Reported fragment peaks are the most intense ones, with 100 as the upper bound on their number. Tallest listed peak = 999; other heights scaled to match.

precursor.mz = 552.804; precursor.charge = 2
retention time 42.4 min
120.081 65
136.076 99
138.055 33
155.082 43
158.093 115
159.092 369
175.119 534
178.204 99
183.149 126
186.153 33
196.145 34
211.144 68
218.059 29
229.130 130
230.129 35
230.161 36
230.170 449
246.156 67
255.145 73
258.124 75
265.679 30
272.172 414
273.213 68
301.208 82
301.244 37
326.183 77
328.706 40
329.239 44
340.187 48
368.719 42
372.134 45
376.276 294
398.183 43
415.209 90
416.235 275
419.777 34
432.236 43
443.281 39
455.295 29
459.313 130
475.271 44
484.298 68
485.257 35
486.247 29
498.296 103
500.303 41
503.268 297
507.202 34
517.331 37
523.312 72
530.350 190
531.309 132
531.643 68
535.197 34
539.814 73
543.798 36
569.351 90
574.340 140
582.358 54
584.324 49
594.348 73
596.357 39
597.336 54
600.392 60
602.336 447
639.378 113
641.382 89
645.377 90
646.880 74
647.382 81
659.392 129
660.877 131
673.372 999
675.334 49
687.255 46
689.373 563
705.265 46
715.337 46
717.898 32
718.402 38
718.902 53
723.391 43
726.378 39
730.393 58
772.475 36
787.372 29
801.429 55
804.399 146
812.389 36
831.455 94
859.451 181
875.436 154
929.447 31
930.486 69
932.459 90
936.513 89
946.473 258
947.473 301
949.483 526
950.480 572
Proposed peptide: [+229.1629]-ADSVAWAR [near certain, 99%]
PTMs: a TMT 6/10/11-plex tag on the N-terminus
Formula: C46[13C]4H78N13[15N]O14
Backbone bonds with an ion: 7 of 7
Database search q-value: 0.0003
Protein: Sushi domain-containing protein 2 (Susd2, Q9DBX3)
Species: Mus musculus
Residues whose order the peaks leave open: none
Peak labels: 175.119 y1, 246.156 y2, 432.236 y3, 689.373 y6, 804.399 y7, 301.208 b1, 416.235 b2, 503.268 b3, 602.336 b4, 673.372 b5, 859.451 b6, 930.486 b7, 158.093 y1-NH3, 229.130 y2-NH3, 415.209 y3-NH3, 486.247 y4-NH3, 787.372 y7-NH3, 485.257 b3-H2O, 584.324 b4-H2O, 273.213 a1, 475.271 a3, 574.340 a4, 645.377 a5, 831.455 a6, 543.798 precursor-H2O 2+, 159.092 Imm-W, 230.170 cleaved tag

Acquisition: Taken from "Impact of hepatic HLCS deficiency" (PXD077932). The sample was taken from Mus musculus. Experimental condition: run type: fraction series; material: liver; genotype: Hlcs floxed; time: 24 h fasted; tmt mix: eGFP-injected control and iCre-injected Hlcs liver knockout; fraction: 15. Proteins were subjected to digestion with trypsin. Acquisition details: instrument Orbitrap Fusion Lumos, fragmentation HCD.